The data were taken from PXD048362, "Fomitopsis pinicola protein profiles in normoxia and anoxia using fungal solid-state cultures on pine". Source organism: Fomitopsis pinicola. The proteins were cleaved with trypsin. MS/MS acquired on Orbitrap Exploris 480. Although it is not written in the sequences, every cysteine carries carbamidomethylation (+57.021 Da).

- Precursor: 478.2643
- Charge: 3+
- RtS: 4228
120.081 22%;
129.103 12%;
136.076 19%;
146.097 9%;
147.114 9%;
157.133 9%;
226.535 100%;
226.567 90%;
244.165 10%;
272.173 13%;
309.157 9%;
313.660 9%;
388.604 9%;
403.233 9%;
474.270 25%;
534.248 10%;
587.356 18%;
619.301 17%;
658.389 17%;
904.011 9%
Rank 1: QAVYEALALAAQGK - good, 90%
PTMs: none
Calculated monoisotopic mass: 1431.7722 Da
Precursor error: -0.8 ppm
Share of listed intensity explained: 26%
Protein: alcohol dehydrogenase (FOMPIDRAFT_1032108, S8FFE8)
Location: 311-324
Observed mass: 1431.771 Da
Residues whose order the peaks leave open: Q1-L7, A11-G13
Assigned peaks:
147.114: y_1 +K
403.233: y_4 +AQG
474.270: y_5 +A
587.356: y_6 +L
658.389: y_7 +A
129.103: y_1-H2O
136.076: Y immonium